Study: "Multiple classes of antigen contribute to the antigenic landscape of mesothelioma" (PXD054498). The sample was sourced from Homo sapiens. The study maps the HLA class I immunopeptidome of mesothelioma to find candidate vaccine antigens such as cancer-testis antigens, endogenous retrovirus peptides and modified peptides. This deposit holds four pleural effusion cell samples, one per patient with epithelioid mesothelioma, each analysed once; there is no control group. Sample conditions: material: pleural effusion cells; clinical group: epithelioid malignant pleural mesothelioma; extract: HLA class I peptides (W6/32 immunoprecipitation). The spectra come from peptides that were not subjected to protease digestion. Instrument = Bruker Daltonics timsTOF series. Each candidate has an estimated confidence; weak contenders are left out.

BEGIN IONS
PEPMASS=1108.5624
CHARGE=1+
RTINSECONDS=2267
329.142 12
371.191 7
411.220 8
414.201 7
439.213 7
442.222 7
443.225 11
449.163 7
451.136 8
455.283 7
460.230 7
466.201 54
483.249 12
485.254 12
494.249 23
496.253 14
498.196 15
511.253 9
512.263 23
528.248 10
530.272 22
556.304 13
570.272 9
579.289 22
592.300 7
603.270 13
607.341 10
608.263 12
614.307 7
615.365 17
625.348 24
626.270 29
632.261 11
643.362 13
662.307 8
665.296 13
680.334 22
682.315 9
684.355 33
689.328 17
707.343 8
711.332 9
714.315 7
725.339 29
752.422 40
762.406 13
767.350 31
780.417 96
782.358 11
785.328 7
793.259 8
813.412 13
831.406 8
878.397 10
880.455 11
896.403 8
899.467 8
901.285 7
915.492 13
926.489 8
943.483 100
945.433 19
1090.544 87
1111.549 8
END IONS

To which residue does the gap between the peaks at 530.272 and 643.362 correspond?
Subtraction gives 113.090, which matches the residue mass of leucine or isoleucine (L/I) (113.084).

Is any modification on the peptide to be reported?
No modification to report.

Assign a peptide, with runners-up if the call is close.
EVISTLHYF
Confidence: 99%

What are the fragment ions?
329.142 y2 | 466.201 y3 | 579.289 y4 | 680.334 y5 | 767.350 y6 | 880.455 y7 | 530.272 b5 | 643.362 b6 | 780.417 b7 | 943.483 b8 | 662.307 y5-H2O | 411.220 b4-H2O | 512.263 b5-H2O | 625.348 b6-H2O | 762.406 b7-H2O | 615.365 a6 | 752.422 a7 | 915.492 a8 | 1090.544 precursor-H2O

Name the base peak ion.
It is b8 at m/z 943.483: the first 8 residues (EVISTLHY), charge 1+.